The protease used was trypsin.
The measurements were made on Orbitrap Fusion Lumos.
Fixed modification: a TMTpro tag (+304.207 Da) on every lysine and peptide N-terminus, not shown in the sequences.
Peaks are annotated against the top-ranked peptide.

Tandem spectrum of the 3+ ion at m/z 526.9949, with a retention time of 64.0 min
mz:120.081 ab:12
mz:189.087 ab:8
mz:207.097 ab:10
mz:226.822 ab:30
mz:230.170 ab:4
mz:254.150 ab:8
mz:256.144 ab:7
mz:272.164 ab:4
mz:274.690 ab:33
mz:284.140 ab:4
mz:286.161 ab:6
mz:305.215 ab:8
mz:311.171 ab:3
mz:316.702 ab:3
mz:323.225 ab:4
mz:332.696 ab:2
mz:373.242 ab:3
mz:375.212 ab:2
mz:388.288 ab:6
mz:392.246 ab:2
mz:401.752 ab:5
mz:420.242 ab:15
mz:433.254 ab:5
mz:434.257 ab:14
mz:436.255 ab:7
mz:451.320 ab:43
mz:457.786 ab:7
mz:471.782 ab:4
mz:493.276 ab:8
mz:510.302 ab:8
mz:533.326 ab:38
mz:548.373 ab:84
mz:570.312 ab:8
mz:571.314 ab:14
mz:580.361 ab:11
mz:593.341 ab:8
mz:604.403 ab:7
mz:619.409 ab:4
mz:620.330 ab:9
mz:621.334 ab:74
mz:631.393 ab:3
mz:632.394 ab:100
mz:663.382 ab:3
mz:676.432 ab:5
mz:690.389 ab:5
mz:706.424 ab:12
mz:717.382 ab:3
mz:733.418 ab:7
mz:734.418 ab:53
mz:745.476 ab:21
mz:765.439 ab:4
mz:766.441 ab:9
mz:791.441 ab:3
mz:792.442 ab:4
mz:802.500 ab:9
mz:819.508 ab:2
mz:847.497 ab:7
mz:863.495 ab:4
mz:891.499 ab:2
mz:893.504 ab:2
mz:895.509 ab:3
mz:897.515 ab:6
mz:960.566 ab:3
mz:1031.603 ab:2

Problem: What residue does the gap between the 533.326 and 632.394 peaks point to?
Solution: Gap: 99.068 | Match: valine (V) | Residue mass: 99.068

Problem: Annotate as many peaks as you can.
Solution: 274.690 [y2²⁺], 305.215 [cleaved tag], 392.246 [a1], 420.242 [b1], 451.320 [y1], 533.326 [b2], 548.373 [y2], 604.403 [a3], 619.409 [y3], 632.394 [b3], 676.432 [y4], 745.476 [b4], 802.500 [b5], 960.566 [b7], 1031.603 [b8]

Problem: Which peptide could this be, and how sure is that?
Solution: DLVIGTGAPK
Estimated confidence: 99%
Competing matches: none close

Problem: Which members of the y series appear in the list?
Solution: y1, y2, y3 and y4.

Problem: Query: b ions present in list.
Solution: b1, b2, b3, b4, b5, b7 and b8.